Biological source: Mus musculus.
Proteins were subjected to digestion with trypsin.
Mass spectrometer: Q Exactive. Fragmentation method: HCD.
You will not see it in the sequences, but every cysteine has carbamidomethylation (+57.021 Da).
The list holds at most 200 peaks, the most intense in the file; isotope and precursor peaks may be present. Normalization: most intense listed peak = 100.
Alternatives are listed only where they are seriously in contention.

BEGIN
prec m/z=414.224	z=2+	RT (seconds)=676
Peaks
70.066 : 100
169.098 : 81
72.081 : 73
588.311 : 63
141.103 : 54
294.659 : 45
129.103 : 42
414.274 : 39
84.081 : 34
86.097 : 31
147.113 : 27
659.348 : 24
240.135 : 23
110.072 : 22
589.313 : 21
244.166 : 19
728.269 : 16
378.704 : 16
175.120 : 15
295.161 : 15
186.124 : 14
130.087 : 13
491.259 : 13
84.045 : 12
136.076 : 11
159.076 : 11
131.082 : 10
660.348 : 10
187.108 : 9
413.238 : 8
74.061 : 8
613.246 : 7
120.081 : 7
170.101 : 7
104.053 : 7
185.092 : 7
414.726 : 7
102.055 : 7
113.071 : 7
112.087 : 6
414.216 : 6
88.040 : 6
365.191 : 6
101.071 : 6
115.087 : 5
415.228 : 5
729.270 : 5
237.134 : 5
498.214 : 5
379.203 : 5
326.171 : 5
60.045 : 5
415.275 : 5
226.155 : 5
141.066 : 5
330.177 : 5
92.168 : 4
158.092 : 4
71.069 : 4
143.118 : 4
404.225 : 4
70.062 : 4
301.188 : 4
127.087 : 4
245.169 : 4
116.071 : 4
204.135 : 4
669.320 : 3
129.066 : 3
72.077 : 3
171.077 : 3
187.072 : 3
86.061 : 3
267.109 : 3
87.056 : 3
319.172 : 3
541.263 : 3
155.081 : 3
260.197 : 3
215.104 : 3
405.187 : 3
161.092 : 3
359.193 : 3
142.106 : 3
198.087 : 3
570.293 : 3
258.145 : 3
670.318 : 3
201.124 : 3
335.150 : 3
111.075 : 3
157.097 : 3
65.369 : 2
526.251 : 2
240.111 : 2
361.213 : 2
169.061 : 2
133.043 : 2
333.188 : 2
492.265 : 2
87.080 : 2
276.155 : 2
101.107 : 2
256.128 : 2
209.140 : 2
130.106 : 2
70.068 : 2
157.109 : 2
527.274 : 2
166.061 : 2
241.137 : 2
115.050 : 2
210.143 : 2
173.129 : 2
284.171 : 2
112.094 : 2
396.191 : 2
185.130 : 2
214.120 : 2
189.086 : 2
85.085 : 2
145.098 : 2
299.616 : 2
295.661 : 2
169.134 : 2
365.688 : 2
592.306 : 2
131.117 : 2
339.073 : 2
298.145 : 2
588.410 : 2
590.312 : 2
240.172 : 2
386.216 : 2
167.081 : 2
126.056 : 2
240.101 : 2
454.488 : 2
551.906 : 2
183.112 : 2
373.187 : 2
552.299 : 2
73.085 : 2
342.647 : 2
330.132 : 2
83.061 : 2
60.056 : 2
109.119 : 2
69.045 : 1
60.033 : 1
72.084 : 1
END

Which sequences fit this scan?
APAPSAASR
Chance of being right: 0.99

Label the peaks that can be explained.
imm(S) at 60.045; imm(P) at 70.066; imm(P) isotope at 71.069; imm(R-NH3) at 112.087; internal-SA-CO at 131.082; internal-SA-H2O at 141.066; a2 at 141.103; a2 isotope at 142.106; internal-PS-CO at 157.097; y1-H2O at 157.109; y1-NH3 at 158.092; internal-SA at 159.076; internal-PS-H2O at 167.081; b2 at 169.098; b2 isotope at 170.101; y1 at 175.120; internal-PS at 185.092; b3 at 240.135; b3 isotope at 241.137; internal-APS at 256.128; y6^2 at 294.659; y6^2 isotope at 295.161; y6^2 2nd isotope at 295.661; y7^2 at 330.177; y3 at 333.188; y8^2 at 378.704; y8^2 isotope at 379.203; y4-H2O at 386.216; y4 at 404.225; y5 at 491.259; y5 isotope at 492.265; y6 at 588.311; y6 isotope at 589.313; y6 2nd isotope at 590.312; y7 at 659.348; y7 isotope at 660.348

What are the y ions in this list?
y1, y3, y4, y5, y6, y7 and y8.

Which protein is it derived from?
Synapsin-2 (Syn2, Q64332), residues 104 to 112.

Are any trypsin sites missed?
No site was missed.